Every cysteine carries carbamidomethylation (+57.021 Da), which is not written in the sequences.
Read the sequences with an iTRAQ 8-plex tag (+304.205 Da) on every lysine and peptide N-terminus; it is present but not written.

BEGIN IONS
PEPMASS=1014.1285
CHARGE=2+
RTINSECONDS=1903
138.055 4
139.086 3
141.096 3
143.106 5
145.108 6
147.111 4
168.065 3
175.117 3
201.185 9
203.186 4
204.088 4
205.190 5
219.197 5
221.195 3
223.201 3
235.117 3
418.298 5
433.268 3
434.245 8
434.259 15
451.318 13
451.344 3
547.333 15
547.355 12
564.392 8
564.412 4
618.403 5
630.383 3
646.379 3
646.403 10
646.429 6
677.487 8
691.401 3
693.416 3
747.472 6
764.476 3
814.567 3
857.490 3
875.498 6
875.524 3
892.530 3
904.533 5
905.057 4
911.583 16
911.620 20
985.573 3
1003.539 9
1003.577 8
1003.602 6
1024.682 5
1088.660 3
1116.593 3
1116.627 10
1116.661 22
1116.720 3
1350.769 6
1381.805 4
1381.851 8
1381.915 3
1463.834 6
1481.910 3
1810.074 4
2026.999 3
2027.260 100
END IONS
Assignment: ELVTQQLPHLLK - near certain, 99%
Mods: only the fixed ones | Elemental formula: C79[13C]14H159N23[15N]2O24 | Calculated mass: 2026.2400 Da | Error: +1.2 ppm | Intensity explained: 53% | Bonds covered: 9 of 11 | Protein match: S100/CaBP-9k-type calcium binding subdomain domain-containing protein (FKBP1B, A0ABI7WVN8) | Position in protein: 169-180 | Order taken from the database: T4-Q5, P8-H9
Peak annotations: [(434.259, "b1"), (451.318, "y1"), (547.333, "b2"), (564.412, "y2"), (618.403, "a3"), (646.403, "b3"), (677.487, "y3"), (857.490, "b5-H2O"), (875.524, "b5"), (911.583, "y5"), (985.573, "b6-H2O"), (1003.577, "b6"), (1024.682, "y6"), (1088.660, "a7"), (1116.661, "b7"), (1350.769, "b9"), (1381.851, "y9"), (1463.834, "b10"), (2027.260, "parent")]

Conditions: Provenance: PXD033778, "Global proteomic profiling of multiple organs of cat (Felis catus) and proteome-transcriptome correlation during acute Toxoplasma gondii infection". This one is from Felis catus. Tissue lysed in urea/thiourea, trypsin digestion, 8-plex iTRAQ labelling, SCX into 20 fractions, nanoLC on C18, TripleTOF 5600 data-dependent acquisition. Enzymatic digestion was performed using trypsin. Acquisition was done on TripleTOF 5600.